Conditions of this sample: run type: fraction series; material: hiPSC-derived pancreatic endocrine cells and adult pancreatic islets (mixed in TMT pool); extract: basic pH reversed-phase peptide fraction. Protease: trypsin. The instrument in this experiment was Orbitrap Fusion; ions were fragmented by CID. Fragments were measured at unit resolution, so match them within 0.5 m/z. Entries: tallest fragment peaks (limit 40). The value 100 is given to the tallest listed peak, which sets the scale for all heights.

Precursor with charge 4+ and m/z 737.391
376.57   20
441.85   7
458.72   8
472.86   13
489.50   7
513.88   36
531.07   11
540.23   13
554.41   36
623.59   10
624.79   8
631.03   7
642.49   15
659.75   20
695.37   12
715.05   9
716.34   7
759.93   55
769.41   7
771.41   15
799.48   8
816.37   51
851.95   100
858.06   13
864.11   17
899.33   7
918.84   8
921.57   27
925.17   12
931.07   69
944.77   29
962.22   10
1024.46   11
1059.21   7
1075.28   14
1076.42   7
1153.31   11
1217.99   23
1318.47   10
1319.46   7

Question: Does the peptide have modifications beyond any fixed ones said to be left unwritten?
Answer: Yes, this peptide carries a TMT 6/10/11-plex tag on the N-terminus, a TMT 6/10/11-plex tag on K4, carbamidomethylation on C13 and a TMT 6/10/11-plex tag on K18.

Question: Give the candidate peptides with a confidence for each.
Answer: [+229.1629]-EVQK[+229.1629]YPNAELAWC[+57.0215]QEEHK[+229.1629] (very strong)

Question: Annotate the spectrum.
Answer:
  376.57 y1
  623.59 y7++
  642.49 y3
  659.75 b7++
  695.37 b8++
  771.41 y4
  816.37 b10++
  851.95 b11++
  899.33 y5
  944.77 b12++
  1024.46 b13++
  1153.31 b15++
  1217.99 b16++

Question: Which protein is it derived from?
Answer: 2-oxoglutarate dehydrogenase complex component E1 (OGDH, Q02218), residues 944 to 961.

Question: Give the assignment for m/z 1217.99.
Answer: m/z: 1217.99 | Ion: b16++ | Description: the first 16 residues (EVQKYPNAELAWCQEE), charge 2+